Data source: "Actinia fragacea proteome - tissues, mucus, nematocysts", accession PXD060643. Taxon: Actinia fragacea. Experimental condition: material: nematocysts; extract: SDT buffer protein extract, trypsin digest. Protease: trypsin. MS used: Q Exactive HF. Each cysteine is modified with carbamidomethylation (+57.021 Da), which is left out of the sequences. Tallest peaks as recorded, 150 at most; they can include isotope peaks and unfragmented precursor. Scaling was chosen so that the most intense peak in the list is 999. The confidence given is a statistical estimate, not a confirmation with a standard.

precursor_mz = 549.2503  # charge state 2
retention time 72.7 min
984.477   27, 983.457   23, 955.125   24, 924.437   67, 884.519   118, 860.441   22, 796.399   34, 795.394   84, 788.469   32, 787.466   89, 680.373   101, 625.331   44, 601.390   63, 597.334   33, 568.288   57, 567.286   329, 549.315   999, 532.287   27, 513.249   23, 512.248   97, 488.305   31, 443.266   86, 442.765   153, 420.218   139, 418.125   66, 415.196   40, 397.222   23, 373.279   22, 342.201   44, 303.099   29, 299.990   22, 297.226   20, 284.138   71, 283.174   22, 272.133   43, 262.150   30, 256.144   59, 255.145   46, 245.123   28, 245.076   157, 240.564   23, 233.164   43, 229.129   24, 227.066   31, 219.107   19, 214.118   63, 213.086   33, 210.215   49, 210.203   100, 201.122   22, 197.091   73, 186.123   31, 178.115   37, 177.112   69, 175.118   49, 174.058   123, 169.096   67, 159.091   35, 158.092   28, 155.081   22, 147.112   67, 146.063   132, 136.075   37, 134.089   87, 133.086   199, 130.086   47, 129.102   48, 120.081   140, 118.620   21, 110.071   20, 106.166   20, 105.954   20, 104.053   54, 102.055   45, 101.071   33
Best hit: [Acetyl]-MEDIFSASR [almost certain]
PTMs: acetylation on the N-terminus | Chemical formula: C46H72N12O17S | Calculated mass: 1096.4859 Da | Mass error: +0.1 ppm | Share of listed intensity explained: 29% | Cleavages seen: 7 of 8 | From protein: Integrin-linked protein kinase-like (LOC116295763, A0A6P8I3Q5) | Observed mass: 1096.486 Da
Peak identities: 102.055 [immonium E], 104.053 [immonium M], 120.081 [immonium F], 146.063 [a1], 158.092 [y1-NH3], 174.058 [b1], 175.118 [y1], 245.123 [y2-NH3], 262.150 [y2], 303.099 [b2], 418.125 [b3], 420.218 [y4], 567.286 [y5], 568.288 [y5 isotope], 680.373 [y6], 795.394 [y7], 796.399 [y7 isotope], 924.437 [y8]